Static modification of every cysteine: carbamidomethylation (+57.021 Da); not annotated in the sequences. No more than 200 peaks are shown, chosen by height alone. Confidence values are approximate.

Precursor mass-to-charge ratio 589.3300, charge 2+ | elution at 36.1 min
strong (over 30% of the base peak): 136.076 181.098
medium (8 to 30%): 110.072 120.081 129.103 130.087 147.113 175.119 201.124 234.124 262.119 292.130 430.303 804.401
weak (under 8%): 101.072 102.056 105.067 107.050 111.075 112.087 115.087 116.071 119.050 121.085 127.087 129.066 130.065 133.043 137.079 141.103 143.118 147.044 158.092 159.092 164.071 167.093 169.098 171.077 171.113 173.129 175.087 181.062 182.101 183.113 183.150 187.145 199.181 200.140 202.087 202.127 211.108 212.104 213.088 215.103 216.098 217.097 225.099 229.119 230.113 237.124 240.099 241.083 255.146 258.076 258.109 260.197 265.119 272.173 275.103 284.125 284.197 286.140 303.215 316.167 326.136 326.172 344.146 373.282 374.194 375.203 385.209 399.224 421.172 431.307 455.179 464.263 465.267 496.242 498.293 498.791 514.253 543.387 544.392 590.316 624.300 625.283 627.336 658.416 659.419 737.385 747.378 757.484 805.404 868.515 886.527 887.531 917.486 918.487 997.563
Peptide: YQEVDIGLIK
Probability: 99%
Elemental formula: C54H88N12O17
Theoretical neutral mass: 1176.6390 Da
Precursor error: +5.4 ppm
Backbone bonds with an ion: 8 of 9
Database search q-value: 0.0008
Source protein: Haptoglobin (LOC100067869, F6XWM5)
Residues: 202-211
Measured neutral mass: 1176.645 Da
Peptide ends: one end was not made by the enzyme
Residues whose order the peaks leave open: Y1-Q2
Fragment assignments:
147.113 → y1+
260.197 → y2+
373.282 → y3+
430.303 → y4+
543.387 → y5+
658.416 → y6+
757.484 → y7+
886.527 → y8+
292.130 → b2+
421.172 → b3+
129.103 → y1-H2O+
130.087 → y1-NH3+
868.515 → y8-H2O+
997.563 → y9-NH3+
498.791 → y9-H2O++
275.103 → b2-NH3+
284.197 → IGL internal
286.140 → DIG internal
326.136 → EVD-H2O internal
344.146 → EVD internal
385.209 → VDIG internal
399.224 → DIGL internal
101.072 → immonium Q
102.056 → immonium E
136.076 → immonium Y
137.079 → immonium Y M+1
431.307 → y4+ M+1
544.392 → y5+ M+1
659.419 → y6+ M+1
887.531 → y8+ M+1

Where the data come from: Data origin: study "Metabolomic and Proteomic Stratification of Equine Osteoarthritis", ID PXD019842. Derived from Equus caballus. Sample details: material: synovial fluid; extract: native (no depletion). The protein sample was treated with trypsin for digestion. Instrument | Q Exactive.